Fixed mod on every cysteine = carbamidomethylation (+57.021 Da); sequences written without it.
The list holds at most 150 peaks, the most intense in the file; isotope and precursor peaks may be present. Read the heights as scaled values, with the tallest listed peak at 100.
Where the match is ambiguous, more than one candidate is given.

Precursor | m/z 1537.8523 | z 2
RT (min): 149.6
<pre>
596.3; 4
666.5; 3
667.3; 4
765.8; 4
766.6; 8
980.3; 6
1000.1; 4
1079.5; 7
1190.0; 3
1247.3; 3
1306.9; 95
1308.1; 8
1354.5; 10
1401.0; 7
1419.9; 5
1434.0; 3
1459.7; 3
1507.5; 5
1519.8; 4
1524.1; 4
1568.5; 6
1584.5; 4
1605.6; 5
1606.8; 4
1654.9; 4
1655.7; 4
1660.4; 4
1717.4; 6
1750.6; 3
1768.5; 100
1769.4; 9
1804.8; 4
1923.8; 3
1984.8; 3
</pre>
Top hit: (+43.01)-IVAVIGAVVDVQFDEGLPPILNALEVQGR
Estimated confidence: tentative
Fragment annotation: 596.3 b6 | 667.3 b7 | 980.3 b10 | 1079.5 b11 | 1306.9 y12 | 1308.1 y12+i | 1354.5 b13 | 1419.9 y13 | 1605.6 y15 | 1768.5 b17 | 1769.4 b17+i

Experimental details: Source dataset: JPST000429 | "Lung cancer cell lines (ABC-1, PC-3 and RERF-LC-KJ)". The sample under study is from Homo sapiens. Digestion of the proteins employed trypsin. MS/MS on LTQ Orbitrap, fragmentation by CID. Expect fragment mass errors of up to 0.5 m/z.